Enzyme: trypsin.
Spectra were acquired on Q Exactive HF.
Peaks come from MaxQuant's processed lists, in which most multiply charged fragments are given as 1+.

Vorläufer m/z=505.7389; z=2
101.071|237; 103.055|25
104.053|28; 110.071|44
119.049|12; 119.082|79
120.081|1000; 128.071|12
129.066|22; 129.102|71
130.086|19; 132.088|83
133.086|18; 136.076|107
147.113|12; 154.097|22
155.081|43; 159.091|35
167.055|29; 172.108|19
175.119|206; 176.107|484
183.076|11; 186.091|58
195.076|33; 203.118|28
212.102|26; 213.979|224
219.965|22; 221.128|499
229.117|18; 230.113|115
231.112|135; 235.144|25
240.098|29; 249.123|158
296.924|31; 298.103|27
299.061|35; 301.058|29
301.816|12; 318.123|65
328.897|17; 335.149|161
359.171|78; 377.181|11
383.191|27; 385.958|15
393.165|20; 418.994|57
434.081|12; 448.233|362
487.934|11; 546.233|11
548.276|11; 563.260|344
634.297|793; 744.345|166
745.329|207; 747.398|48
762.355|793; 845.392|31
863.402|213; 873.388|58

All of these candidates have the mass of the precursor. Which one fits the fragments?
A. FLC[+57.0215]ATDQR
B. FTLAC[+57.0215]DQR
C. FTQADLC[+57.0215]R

Result: C, FTQADLC[+57.0215]R. How many b and y ions does each candidate match? 2 for A, 4 for B and 9 for C.

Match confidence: firm, 99%
Marked peaks:
101.071,immonium Q
120.081,immonium F
175.119,y1
212.102,internal TQ-H2O
221.128,a2
229.117,internal DL
230.113,internal TQ
231.112,b2-H2O
249.123,b2
318.123,y2-NH3
335.149,y2
359.171,b3-H2O
377.181,b3
448.233,y3
546.233,y4-NH3
563.260,y4
634.297,y5
744.345,y6-H2O
745.329,y6-NH3
762.355,y6
845.392,y7-H2O
863.402,y7